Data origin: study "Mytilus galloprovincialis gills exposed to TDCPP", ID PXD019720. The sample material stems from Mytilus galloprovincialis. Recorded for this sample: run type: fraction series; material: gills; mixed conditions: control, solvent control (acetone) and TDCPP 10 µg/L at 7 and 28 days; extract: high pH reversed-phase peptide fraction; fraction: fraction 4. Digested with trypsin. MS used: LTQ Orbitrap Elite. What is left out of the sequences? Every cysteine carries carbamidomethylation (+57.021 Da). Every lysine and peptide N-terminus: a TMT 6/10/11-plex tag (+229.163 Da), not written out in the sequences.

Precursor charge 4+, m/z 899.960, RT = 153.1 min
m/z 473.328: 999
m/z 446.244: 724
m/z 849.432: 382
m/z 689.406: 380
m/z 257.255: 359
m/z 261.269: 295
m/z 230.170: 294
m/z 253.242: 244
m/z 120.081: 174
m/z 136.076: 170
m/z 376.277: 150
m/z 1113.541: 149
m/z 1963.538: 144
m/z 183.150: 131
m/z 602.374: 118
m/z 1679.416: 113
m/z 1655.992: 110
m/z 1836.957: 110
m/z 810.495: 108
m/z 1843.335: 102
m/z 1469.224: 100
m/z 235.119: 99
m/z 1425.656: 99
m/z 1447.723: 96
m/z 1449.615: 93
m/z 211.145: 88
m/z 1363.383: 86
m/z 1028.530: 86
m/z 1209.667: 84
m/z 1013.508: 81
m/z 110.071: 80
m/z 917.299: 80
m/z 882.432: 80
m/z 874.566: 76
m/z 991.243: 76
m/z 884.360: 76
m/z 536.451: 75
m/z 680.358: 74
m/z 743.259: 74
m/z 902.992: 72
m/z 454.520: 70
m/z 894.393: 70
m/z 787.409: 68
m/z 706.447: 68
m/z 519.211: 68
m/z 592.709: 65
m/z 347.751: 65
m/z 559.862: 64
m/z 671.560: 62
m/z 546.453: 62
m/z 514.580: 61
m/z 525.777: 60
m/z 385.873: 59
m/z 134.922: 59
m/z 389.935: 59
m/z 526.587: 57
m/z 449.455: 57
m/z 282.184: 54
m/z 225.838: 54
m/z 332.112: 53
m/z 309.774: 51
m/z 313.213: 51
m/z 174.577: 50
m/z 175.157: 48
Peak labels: 376.277: y1, 473.328: y2, 602.374: y3, 689.406: y4, 849.432: y5, 1113.541: y7, 446.244: b2, 680.358: b4, 1028.530: b14++, 183.150: internal-PL-CO, 211.145: internal-PL, 235.119: internal-PH, 282.184: internal-PLA, 332.112: internal-DDT, 110.071: immonium H, 120.081: immonium F, 136.076: immonium Y, 230.170: tag ion
Ranking:
* TDPHSNPEKIDDTFPLAFTYCSEPK | 0.90
Intensity explained: 50% | Backbone bonds with an ion: 9 of 24 | Protein's organism: Mytilus galloprovincialis | Precursor neutral mass: 3595.811 Da